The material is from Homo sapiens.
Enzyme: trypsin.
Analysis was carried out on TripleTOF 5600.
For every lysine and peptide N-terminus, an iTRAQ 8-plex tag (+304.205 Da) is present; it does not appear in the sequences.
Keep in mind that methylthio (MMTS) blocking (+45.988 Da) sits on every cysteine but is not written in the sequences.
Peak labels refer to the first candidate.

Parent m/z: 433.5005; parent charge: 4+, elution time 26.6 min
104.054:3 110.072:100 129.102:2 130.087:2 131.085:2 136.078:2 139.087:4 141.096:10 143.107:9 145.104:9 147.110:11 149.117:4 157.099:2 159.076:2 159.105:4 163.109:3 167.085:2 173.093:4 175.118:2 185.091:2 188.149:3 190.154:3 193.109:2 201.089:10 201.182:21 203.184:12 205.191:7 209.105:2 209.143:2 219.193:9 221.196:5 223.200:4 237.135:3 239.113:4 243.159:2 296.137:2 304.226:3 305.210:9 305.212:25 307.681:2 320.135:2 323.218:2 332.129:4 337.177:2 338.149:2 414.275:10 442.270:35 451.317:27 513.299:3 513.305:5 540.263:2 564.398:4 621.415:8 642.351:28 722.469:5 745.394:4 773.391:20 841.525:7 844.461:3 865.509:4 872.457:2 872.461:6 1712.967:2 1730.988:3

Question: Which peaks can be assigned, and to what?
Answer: y1 +K (451.317), y2 +L (564.398), y3 +G (621.415), y4 +T (722.469), b1 +H (442.270), b2 +A (513.305), b3 +E (642.351), b4 +M (773.391), b5 +V (872.461), b6^3 +H (337.177), y5-H2O (841.525), a1 (414.275), a4 (745.394), a5 (844.461), parent (1730.988), internal TG (159.076), internal VH (237.135), internal HT (239.113), internal HTG (296.137), internal AEM (332.129), Imm-M (104.054), Imm-H (110.072), intact tag (305.212)

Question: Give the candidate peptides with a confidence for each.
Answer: HAEMVHTGLK [0.99]

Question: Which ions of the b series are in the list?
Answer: b1, b2, b3, b4, b5 and b6.

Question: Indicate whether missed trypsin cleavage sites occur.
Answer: No site was missed.